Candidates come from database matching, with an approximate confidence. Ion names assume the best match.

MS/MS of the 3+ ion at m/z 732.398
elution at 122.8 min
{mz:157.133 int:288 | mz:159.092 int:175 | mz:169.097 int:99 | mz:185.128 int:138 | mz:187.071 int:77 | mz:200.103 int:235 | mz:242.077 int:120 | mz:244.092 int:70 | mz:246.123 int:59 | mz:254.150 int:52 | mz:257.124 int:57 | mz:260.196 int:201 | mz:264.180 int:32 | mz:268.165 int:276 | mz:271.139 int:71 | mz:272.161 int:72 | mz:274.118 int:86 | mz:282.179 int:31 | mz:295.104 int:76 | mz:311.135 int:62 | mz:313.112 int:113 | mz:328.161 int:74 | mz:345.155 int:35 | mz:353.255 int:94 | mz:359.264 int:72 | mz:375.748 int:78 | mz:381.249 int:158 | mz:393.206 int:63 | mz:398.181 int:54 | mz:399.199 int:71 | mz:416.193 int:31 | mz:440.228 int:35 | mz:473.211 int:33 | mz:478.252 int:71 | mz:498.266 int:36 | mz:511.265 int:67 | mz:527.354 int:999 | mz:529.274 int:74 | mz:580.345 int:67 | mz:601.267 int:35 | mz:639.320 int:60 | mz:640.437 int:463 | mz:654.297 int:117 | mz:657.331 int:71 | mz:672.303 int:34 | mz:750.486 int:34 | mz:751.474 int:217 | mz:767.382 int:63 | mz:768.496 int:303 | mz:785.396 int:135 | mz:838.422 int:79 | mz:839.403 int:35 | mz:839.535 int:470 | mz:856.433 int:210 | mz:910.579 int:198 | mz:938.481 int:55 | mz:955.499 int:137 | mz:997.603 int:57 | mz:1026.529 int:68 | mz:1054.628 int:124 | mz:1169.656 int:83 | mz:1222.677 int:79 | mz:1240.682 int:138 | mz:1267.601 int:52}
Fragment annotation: y5 527.354, y8 839.535, y6 640.437, y7 768.496, a2 157.133, int. PAV 268.165, int. AQ 200.103, y7-NH3 751.474, b8 856.433, y2 260.196, y9 910.579, immonium W 159.092, int. LPAV 381.249, y13 1240.682, b2 185.128, b9 955.499, b7 785.396, y11 1054.628, int. PA 169.097, int. SW 274.118, y12 1169.656, b8-H2O 838.422, y13-H2O 1222.677, int. AD 187.071, b5 529.274, int. AQQ 328.161, y3 359.264, b3 272.161, b6 657.331, int. AAQ 271.139, int. AQQA 399.199, int. ADG 244.092, b10 1026.529, b5-H2O 511.265, b7-H2O 767.382, b6-H2O 639.320, int. SW-CO 246.123, int. QQ 257.124, y10 997.603, b9-NH3 938.481, b3-H2O 254.150, b13-H2O 1267.601, b4-H2O 440.228, b8-NH3 839.403, int. SWA 345.155, int. SWAQ 473.211, y5^2 264.180, int. LPA 282.179
Proposed peptide: ALSWAQQAVADGSAAQLPAVLK 99%
Modifications: none
Formula: C98H159N27O30
Theoretical neutral mass: 2194.1746 Da
Matched intensity: 86%
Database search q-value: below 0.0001
Source protein: DUF924 domain-containing protein (CHLRE_07g329650v5, A0A2K3DJU8)
Observed mass: 2194.172 Da
Residues whose order the peaks leave open: A1-L2, W4-A5, P18-A19, L21-K22

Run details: Species of origin: Chlamydomonas reinhardtii. Experimental condition: material: soluble secretome of mating gametes; extract: SDS-PAGE gel slice, tryptic digest. Digested with trypsin. Instrument | Orbitrap Fusion.